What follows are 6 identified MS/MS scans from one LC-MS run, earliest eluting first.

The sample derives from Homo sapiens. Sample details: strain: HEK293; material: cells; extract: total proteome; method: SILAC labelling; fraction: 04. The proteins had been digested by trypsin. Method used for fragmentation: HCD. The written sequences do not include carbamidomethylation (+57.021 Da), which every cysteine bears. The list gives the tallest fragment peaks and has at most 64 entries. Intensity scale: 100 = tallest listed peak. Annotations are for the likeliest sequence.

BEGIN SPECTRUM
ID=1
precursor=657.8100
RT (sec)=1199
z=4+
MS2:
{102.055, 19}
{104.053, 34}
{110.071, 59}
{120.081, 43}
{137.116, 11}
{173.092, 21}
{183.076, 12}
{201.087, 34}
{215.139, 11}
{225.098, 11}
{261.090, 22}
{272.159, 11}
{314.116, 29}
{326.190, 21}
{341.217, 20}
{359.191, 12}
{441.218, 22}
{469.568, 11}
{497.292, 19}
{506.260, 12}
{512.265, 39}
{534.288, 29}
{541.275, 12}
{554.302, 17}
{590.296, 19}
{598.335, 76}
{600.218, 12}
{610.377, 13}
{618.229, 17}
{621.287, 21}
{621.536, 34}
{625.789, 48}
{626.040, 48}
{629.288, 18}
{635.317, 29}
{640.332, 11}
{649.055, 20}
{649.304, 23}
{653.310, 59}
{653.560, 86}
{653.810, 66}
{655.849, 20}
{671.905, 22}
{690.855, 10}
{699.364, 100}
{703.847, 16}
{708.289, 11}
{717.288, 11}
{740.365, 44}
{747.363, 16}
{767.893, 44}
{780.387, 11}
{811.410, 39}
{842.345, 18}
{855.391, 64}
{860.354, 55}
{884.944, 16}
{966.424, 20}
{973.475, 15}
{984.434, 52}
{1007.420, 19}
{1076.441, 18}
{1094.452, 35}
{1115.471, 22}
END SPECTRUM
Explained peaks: y4 at 497.292, y5 +I at 610.377, y10^2+ at 598.335, y11^2+ +D at 655.849, y12^2+ +S at 699.364, y13^2+ +H at 767.893, y13^3+ at 512.265, y14^2+ +S at 811.410, y14^3+ at 541.275, y15^2+ +F at 884.944, y15^3+ at 590.296, y20^3+ at 780.387, b5 at 618.229, b7 +LE at 860.354, b8 +F at 1007.420, b9 +S at 1094.452, b12^2+ +HSD at 717.288, y12-17^2+ at 690.855, b5-18 at 600.218, b7-18 at 842.345, b9-18 at 1076.441, b12-18^2+ at 708.289, a1 at 102.055, precursor-18^4+ at 653.310, precursor-17^4+ at 653.560, internal-SH at 225.098, internal-QVI at 341.217, immonium H at 110.071, immonium F at 120.081, precursor-17^4+ isotope at 653.810
Assignment: ECGRDLEFSHSDSRDQVIGHRK (confidence 0.90)

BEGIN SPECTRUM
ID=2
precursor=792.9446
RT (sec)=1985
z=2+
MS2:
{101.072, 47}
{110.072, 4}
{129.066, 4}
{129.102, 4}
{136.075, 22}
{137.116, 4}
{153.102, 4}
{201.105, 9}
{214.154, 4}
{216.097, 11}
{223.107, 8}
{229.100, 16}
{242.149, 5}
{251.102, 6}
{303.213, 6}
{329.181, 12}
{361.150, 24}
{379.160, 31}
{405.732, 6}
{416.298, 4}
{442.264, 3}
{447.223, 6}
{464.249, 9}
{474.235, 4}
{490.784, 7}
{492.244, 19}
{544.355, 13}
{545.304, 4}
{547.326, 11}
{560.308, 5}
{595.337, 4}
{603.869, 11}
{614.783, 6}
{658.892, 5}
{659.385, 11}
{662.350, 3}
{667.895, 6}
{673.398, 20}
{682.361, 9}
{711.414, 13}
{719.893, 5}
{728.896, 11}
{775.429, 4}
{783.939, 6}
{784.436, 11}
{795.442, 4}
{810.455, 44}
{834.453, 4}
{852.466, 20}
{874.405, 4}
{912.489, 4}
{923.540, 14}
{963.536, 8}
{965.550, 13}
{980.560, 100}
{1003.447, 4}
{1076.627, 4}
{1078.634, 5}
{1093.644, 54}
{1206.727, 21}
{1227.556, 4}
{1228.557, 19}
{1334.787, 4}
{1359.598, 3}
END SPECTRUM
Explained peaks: y2 +RK at 303.213, y3 +L at 416.298, y4 +Q at 544.355, y5 +E at 673.398, y6 +H at 810.455, y6^2+ at 405.732, y7 +L at 923.540, y8 +G at 980.560, y8^2+ at 490.784, y9 +L at 1093.644, y9^2+ at 547.326, y10 +L at 1206.727, y10^2+ at 603.869, y11 +Q at 1334.787, y11^2+ at 667.895, y12^2+ +S at 711.414, b2 +YS at 251.102, b3 +Q at 379.160, b4 +L at 492.244, b6 +LG at 662.350, b7 +L at 775.429, b8 +H at 912.489, b12^2+ at 719.893, y1-18 at 129.102, y8-17 at 963.536, y9-17 at 1076.627, y11-18^2+ at 658.892, y11-17^2+ at 659.385, b3-18 at 361.150, b4-18 at 474.235, a2 at 223.107, a4 at 464.249, precursor-18^2+ at 783.939, precursor-17^2+ at 784.436, internal-QL-28 at 214.154, internal-SQ at 216.097, internal-QL at 242.149, internal-SQL at 329.181, internal-SQLL at 442.264, immonium Q at 101.072, immonium H at 110.072, immonium Y at 136.075
Assignment: YSQLLGLHEQLRK (confidence 0.99)

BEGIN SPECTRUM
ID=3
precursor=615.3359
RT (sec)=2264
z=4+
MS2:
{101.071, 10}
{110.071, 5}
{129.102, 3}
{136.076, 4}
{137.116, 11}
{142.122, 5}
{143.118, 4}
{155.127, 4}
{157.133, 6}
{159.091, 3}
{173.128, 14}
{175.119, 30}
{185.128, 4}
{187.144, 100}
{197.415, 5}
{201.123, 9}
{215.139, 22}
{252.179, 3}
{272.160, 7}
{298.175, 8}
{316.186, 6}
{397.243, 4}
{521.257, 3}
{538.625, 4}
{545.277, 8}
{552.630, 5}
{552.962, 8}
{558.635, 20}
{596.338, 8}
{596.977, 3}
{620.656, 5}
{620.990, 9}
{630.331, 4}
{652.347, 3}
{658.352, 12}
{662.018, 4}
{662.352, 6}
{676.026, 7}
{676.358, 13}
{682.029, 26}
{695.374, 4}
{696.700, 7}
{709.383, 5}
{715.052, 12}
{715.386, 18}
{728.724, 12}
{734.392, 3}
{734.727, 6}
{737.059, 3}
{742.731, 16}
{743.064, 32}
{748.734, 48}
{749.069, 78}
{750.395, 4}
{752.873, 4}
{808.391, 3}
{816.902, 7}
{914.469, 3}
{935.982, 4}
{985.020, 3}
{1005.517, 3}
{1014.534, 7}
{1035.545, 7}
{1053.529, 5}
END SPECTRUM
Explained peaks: y1 +R at 175.119, y10^2+ at 596.338, y15^3+ at 558.635, y16^3+ +D at 596.977, y17^3+ +A at 620.656, y18^3+ +L at 658.352, y19^3+ +A at 682.029, y20^3+ +V at 715.052, y21^3+ +T at 748.734, b2 +TI at 215.139, b3 +T at 316.186, b3-18 at 298.175, b4-18 at 397.243, a2 at 187.144, internal-AL-28 at 157.133, internal-TV-28 at 173.128, internal-AL at 185.128, internal-TV at 201.123, internal-TVA at 272.160, immonium Y at 136.076, y17^3+ isotope at 620.990, y20^3+ isotope at 715.386, y21^3+ isotope at 749.069
Assignment: TITVALADGGRPDNTGRGYVLRR (confidence 0.90)

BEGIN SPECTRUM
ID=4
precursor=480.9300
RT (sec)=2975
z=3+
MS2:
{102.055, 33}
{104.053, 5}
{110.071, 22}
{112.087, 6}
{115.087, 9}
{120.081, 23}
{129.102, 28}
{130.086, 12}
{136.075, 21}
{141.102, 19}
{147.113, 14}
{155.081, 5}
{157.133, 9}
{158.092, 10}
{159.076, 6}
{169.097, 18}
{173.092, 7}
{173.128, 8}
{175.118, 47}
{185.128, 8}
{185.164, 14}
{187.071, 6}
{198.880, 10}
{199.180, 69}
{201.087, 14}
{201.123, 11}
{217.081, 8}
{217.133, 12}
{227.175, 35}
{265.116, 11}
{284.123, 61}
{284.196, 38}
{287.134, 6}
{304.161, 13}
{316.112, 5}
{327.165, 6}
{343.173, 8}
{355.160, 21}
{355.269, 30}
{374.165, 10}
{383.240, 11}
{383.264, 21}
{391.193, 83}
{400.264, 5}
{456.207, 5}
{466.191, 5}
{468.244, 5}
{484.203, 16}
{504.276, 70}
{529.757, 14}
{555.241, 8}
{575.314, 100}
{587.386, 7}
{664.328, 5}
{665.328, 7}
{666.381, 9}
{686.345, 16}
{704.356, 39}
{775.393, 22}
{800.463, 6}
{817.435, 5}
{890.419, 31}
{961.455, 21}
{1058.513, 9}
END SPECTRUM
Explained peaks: y1 +R at 175.118, y2 +E at 304.161, y3 +S at 391.193, y4 +L at 504.276, y5 +A at 575.314, y6 +E at 704.356, y7 +A at 775.393, y8 +D at 890.419, y9 +A at 961.455, y10 +P at 1058.513, y10^2+ at 529.757, b2 +LI at 227.175, b3 +G at 284.196, b4 +V at 383.264, b7 +PAD at 666.381, y1-17 at 158.092, y2-17 at 287.134, y3-17 at 374.165, y6-18 at 686.345, a2 at 199.180, a4 at 355.269, internal-PA-28 at 141.102, internal-AL-28 at 157.133, internal-AD-28 at 159.076, internal-PA at 169.097, internal-AE-28 at 173.092, internal-LS-28 at 173.128, internal-AL at 185.128, internal-AD at 187.071, internal-AE at 201.087, internal-LS at 201.123, internal-SE at 217.081, internal-PAD at 284.123, internal-DAE at 316.112, internal-PADA at 355.160, internal-PADAE at 484.203, internal-PADAEA at 555.241, immonium E at 102.055, immonium R-17 at 112.087
Assignment: LIGVPADAEALSER (confidence 0.90)

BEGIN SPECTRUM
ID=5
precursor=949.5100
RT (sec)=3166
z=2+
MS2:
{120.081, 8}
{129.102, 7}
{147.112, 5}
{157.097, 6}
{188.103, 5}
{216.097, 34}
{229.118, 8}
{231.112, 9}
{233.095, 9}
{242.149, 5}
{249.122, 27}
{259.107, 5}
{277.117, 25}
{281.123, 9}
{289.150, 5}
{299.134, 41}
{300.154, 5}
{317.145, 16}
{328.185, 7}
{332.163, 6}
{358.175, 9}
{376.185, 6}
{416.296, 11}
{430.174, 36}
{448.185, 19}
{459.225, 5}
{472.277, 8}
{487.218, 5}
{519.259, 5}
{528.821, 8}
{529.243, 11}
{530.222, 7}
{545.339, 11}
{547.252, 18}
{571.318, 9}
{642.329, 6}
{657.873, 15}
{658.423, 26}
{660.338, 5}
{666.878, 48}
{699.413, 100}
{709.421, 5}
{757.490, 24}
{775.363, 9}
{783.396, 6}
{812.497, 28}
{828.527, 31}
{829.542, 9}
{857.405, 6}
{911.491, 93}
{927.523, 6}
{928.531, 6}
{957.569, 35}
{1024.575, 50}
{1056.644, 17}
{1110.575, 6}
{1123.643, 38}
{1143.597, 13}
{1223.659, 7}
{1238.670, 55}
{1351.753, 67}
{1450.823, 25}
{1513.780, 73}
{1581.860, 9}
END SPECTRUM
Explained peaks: y1 +K at 147.112, y4 +PVE at 472.277, y6 +AR at 699.413, y8 +PD at 911.491, y9 +L at 1024.575, y10 +V at 1123.643, y11 +D at 1238.670, y12 +L at 1351.753, y13 +V at 1450.823, y14 +M at 1581.860, b2 +NT at 216.097, b3 +T at 317.145, b4 +M at 448.185, b5 +V at 547.252, b6 +L at 660.338, b7 +D at 775.363, y1-18 at 129.102, b3-18 at 299.134, b4-18 at 430.174, b5-18 at 529.243, b5-17 at 530.222, b6-18 at 642.329, b8-17 at 857.405, a2 at 188.103, a3 at 289.150, a5 at 519.259, internal-LD at 229.118, internal-TM at 233.095, internal-VLD at 328.185, internal-TMV at 332.163, internal-MVLD at 459.225
Assignment: NTTMVLDVLPDARPVEK (confidence 0.90)

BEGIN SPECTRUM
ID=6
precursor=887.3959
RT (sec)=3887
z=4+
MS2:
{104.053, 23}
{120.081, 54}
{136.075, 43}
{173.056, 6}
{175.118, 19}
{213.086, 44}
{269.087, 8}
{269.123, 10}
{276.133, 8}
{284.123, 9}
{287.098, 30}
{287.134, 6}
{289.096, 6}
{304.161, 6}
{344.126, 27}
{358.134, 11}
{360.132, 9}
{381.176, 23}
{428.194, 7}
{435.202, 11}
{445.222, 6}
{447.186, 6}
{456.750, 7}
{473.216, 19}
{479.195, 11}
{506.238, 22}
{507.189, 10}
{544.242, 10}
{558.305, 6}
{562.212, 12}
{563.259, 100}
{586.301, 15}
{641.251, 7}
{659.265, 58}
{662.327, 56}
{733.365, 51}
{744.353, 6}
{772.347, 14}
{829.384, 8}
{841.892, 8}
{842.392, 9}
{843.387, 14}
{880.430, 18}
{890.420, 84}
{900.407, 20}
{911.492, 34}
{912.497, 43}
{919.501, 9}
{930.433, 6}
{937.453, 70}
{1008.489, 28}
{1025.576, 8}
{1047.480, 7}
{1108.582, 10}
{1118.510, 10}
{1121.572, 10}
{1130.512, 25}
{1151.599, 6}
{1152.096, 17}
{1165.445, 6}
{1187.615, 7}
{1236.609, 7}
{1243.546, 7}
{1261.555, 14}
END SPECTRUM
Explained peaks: y1 +R at 175.118, y2 +E at 304.161, y3 +M at 435.202, y4 +A at 506.238, y5 +G at 563.259, y6 +V at 662.327, y7 +A at 733.365, y8 +F at 880.430, y9 +G at 937.453, y10 +A at 1008.489, y11 +L at 1121.572, y12 +D at 1236.609, y16^2+ at 841.892, y17^2+ +P at 890.420, b3 +AGC at 289.096, b4 +A at 360.132, b5 +L at 473.216, b6 +L at 586.301, b9 +GGE at 829.384, b10 +T at 930.433, b12 +AE at 1130.512, b13 +M at 1261.555, y2-17 at 287.134, b13-18 at 1243.546, a5 at 445.222, a6 at 558.305, internal-PD at 213.086, internal-AGF at 276.133, internal-PGE at 284.123, internal-MPD at 344.126, internal-PPGE at 381.176, internal-PGEY at 447.186, internal-PDMY at 507.189, internal-PPGEY at 544.242, internal-PGEYD at 562.212, internal-PPGEYD at 659.265, immonium M at 104.053, immonium F at 120.081, immonium Y at 136.075, y16^2+ isotope at 842.392
Assignment: AGCALLGGETAEMPDMYPPGEYDLAGFAVGAMER (confidence 0.99)